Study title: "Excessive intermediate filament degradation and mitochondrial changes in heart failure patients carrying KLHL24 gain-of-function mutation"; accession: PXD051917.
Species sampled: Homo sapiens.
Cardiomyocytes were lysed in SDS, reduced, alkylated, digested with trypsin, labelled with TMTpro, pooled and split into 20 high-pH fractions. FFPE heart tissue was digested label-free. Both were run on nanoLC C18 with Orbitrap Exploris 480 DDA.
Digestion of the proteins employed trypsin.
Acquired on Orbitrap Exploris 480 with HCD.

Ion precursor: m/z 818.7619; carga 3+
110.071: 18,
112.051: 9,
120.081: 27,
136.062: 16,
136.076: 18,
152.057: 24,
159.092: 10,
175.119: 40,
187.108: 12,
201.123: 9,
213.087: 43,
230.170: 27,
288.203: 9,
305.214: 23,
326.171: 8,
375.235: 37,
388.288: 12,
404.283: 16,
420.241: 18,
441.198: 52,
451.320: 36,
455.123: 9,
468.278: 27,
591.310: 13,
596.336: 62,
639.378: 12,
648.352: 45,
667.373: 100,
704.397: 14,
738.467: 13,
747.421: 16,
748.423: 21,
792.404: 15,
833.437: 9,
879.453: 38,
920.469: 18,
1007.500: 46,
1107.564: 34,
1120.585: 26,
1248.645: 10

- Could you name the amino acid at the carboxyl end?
  Arginine (R)

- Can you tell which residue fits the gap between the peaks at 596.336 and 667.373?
  Subtraction gives 71.037, which matches the residue mass of alanine (A) (71.037).

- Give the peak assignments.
  y1+	175.119
y2+	288.203
y3+	375.235
y5+	591.310
y6+	704.397
y7+	833.437
y8+	920.469
y9+	1007.500
y10+	1120.585
y11+	1248.645
b1+	468.278
b2+	596.336
b3+	667.373
b5+	879.453
b7+	1107.564
a3+	639.378
int. LS	201.123
int. PD	213.087
int. PDI	326.171
int. PDID	441.198
immonium Y	136.076
intact tag	305.214

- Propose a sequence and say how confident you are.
  [+304.2071]-YQAPDIDVQLSSELTDSLR (high)